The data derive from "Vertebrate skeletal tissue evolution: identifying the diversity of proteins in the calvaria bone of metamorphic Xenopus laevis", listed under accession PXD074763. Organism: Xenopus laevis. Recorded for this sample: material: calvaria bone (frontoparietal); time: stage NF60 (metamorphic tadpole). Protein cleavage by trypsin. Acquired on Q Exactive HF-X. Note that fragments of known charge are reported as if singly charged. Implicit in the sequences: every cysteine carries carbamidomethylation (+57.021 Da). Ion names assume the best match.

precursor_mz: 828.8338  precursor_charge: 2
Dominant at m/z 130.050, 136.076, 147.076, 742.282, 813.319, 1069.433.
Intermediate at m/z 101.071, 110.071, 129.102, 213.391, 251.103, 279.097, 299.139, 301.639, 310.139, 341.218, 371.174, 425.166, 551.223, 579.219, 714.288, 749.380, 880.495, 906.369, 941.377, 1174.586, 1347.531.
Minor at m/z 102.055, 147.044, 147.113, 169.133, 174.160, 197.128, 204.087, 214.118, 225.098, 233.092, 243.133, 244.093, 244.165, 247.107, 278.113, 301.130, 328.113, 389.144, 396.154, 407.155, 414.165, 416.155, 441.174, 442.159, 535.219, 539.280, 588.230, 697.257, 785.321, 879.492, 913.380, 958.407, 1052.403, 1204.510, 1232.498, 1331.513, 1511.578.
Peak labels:
mz,ion
147.076,y1 +Q
310.139,y2 +Y
425.166,y3 +N(deam)
588.230,y4 +Y
442.159,b3 +YYD
579.219,b4 +H
742.282,b5 +Y
813.319,b6 +A
941.377,b7 +Q
1069.433,b8 +Q
535.219,b8^2+
1232.498,b9 +Y
1347.531,b10 +N(deam)
130.050,y1-NH3
407.155,y3-H2O
1052.403,b8-NH3
299.139,a2
414.165,a3
551.223,a4
714.288,a5
785.321,a6
913.380,a7
1204.510,a9
251.103,int. YD-CO
279.097,int. YD
301.130,int. HY
416.155,int. YDH
101.071,imm(Q)
110.071,imm(H)
136.076,imm(Y)
Shortlist:
  YYDHYAQQYN(deam)YQ (confidence 98%)
PTMs: deamidation on N10
Mass error: +0.1 ppm
Share of listed intensity explained: 71%
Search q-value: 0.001